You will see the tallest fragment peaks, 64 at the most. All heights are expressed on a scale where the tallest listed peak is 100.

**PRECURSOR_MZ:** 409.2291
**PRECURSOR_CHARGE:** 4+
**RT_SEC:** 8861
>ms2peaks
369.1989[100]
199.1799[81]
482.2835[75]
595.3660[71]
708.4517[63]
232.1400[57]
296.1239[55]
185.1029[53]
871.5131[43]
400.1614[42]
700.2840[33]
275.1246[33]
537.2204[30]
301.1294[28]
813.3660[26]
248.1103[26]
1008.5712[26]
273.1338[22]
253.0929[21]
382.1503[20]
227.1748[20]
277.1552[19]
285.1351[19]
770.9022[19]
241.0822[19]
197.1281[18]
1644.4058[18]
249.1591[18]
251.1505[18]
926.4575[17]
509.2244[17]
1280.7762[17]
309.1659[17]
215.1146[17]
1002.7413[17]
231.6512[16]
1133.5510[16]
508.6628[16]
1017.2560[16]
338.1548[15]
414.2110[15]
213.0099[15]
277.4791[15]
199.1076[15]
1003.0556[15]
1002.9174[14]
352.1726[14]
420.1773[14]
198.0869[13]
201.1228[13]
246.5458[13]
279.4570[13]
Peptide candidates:
#1 LIDFHHYLLLHGR: 99%
Chemical formula: C78H116N22O17 | Explained intensity: 62% | Bonds covered: 8 of 12 | Protein match: Endonuclease III (nth, Q8KBS3) | Species: Chlorobaculum tepidum | Precursor neutral mass: 1632.887 Da | Order not fixed by the main ion series: D3-H5, G12-R13
Fragment annotation:
- y3^2, 185.1029
- a2, 199.1799
- y2-NH3, 215.1146
- b2, 227.1748
- y2, 232.1400
- int YL-CO, 249.1591
- int LH, 251.1505
- int HY-CO, 273.1338
- int HH, 275.1246
- int YL, 277.1552
- int FH, 285.1351
- int HY, 301.1294
- y3-NH3, 352.1726
- y3, 369.1989
- int DFH, 400.1614
- int HYL, 414.2110
- y4, 482.2835
- int DFHH, 537.2204
- y5, 595.3660
- y6, 708.4517
- y7, 871.5131
- b7, 926.4575
- y8, 1008.5712

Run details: Sample species: Chlorobaculum tepidum TLS. The sample: material: whole cell lysate; time: 20 hours post incubation. The peptides result from digestion with trypsin. Fragmentation | HCD.